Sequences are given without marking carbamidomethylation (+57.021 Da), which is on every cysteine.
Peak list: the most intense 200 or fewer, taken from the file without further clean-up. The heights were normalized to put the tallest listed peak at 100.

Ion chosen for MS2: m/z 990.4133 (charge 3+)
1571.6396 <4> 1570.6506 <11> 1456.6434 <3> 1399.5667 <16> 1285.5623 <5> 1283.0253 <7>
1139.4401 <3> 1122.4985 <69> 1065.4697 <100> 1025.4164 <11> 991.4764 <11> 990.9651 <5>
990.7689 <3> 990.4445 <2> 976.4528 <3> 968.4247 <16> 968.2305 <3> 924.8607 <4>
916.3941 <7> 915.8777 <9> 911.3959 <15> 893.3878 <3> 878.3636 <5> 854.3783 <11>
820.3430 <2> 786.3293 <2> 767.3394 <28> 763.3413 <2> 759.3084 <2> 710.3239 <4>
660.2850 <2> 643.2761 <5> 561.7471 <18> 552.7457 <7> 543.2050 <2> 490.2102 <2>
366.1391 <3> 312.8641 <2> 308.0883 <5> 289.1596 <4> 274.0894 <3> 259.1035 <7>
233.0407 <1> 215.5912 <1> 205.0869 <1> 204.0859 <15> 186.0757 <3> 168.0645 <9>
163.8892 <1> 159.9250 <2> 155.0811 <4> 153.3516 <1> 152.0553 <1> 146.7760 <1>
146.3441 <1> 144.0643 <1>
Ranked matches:
- SGNFGGSRN[Deamidated]M[Oxidation]GGPYGGGNYGPGGSGGSGGYGGR: 0.55
- SGNFGGSR[Deamidated]NM[Oxidation]GGPYGGGNYGPGGSGGSGGYGGR: 0.40
Protein match: Heterogeneous nuclear ribonucleoproteins A2/B1 (HNRNPA2B1, P22626)
Assigned peaks for the leading candidate: 155.0811 internal GP; 259.1035 b3; 289.1596 y3; 552.7457 y14-H2O++; 561.7471 y14++; 643.2761 y15++; 710.3239 y8; 763.3413 b8; 767.3394 y9; 854.3783 y10; 878.3636 b9; 893.3878 y11-H2O; 911.3959 y11; 915.8777 y21++; 968.4247 y12; 1025.4164 b10; 1065.4697 y13; 1122.4985 y14; 1139.4401 b12; 1285.5623 y15; 1399.5667 b14; 1456.6434 y17; 1570.6506 b17

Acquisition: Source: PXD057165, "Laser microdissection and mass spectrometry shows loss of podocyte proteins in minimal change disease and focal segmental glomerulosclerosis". Taxon: Homo sapiens. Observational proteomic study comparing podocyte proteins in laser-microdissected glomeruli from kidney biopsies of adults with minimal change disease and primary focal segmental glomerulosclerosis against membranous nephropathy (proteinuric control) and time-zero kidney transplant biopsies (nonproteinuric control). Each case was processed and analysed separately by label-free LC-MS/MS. FFPE kidney sections on PEN slides, deparaffinized; glomeruli laser-microdissected; proteins extracted by heating at 98°C in Tris/zwittergent, reduced with TCEP, alkylated with iodoacetamide, digested with trypsin/LysC; label-free LC-MS/MS on Q Exactive. enzyme=trypsin. Run on Q Exactive.